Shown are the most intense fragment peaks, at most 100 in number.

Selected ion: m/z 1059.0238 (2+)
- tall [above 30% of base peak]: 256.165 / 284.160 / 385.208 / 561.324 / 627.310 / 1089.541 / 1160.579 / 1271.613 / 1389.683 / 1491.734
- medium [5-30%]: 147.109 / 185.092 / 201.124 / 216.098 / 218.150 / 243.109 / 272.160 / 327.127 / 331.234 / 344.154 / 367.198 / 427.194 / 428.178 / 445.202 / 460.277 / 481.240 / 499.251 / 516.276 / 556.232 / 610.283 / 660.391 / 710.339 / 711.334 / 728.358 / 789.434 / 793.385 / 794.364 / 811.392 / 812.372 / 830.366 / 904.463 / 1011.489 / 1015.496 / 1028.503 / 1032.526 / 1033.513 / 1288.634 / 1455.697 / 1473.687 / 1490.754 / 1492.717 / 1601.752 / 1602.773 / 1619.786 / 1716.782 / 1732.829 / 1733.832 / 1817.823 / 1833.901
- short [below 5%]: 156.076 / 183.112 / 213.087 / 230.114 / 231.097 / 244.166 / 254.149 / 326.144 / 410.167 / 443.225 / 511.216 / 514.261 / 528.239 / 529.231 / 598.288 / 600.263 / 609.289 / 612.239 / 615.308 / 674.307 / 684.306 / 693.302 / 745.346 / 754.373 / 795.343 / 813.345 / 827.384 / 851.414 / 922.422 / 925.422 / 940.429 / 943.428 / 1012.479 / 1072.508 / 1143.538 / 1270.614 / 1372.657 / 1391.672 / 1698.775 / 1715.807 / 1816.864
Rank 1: (ac)-AAVTNQTTQAGQDEVTELAK
Match confidence: secure, 99%
Next best: n/a
Modified residues: acetylation on the N-terminus
Elemental formula: C87H145N25O36
Precursor mass error: +2.2 ppm
Matched intensity: 75%
Bond coverage: 17 of 19
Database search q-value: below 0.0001
What each peak is:
* 1089.541 = y10
* 1160.579 = y11
* 284.160 = b3
* 1389.683 = y13
* 561.324 = y5
* 385.208 = b4
* 627.310 = b6
* 1271.613 = y12-17
* 256.165 = a3
* 185.092 = b2
* 344.154 = int TNQ
* 728.358 = b7
* 367.198 = b4-18
* 1028.503 = b10
* 331.234 = y3
* 904.463 = y8
* 218.150 = y2
* 1288.634 = y12
* 789.434 = y7
* 711.334 = b7-17
* 660.391 = y6
* 460.277 = y4
* 1733.832 = y16+i
* 445.202 = int TNQT
* 610.283 = b6-17
* 812.372 = b8-17
* 811.392 = b8-18
* 243.109 = int NQ
* 481.240 = b5-18
* 201.124 = y2-17
* 1032.526 = y9
* 272.160 = int AVT
* 1732.829 = y16
* 499.251 = b5
* 1015.496 = y9-17
* 216.098 = int TN
* 1601.752 = y15-17
* 1372.657 = y13-17
* 230.114 = int QT
* 254.149 = int AVT-18
* 1072.508 = y10-17
* 1715.807 = y16-17
* 443.225 = int VTNQ
* 1816.864 = y17-17
* 326.144 = int TNQ-18
* 231.097 = int TE
* 213.087 = int TE-18
* 940.429 = b9-17

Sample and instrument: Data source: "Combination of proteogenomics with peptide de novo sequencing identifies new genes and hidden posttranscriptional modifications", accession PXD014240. The sample comes from Sordaria macrospora. The sample: strain: R19027 (wild type); genotype: wild type; genome: PRJNA391581; material: mycelium; time: 7 days; medium: BMM liquid medium; method: trypsin digestion, pH 8. Enzymatic digestion was performed using trypsin.